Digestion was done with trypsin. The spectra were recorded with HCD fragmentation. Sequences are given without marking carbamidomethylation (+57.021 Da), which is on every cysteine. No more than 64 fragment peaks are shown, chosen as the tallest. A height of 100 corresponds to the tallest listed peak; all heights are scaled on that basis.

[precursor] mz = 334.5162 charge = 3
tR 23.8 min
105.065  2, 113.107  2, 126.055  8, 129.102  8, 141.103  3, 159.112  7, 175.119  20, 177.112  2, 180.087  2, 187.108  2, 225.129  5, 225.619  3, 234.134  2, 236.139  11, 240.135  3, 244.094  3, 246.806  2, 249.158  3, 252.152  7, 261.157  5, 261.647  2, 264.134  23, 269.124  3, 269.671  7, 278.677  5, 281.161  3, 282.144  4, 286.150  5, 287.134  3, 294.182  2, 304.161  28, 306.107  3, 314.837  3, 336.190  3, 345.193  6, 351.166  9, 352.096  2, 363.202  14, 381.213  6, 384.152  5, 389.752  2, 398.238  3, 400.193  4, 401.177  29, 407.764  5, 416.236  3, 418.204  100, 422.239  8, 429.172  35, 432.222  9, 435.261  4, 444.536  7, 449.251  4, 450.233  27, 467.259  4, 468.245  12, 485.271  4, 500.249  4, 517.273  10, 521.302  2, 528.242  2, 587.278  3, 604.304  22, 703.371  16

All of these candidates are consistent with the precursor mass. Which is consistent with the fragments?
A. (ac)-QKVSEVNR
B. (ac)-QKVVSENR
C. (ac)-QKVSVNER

Option: C; peptide: (ac)-QKVSVNER.

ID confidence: secure
Explained peaks: y1 175.119, y2 304.161, y3 418.204, y4 517.273, y5 604.304, y6 703.371, y7^2 416.236, b3 398.238, b4 485.271, y2-H2O 286.150, y2-NH3 287.134, y3-H2O 400.193, y3-NH3 401.177, y4-NH3 500.249, y5-NH3 587.278, b2-H2O 281.161, b2-NH3 282.144, b3-NH3 381.213, b4-H2O 467.259, b4-NH3 468.245, b4-H2O^2 234.134, int VS-CO 159.112, int VS 187.108, int NE 244.094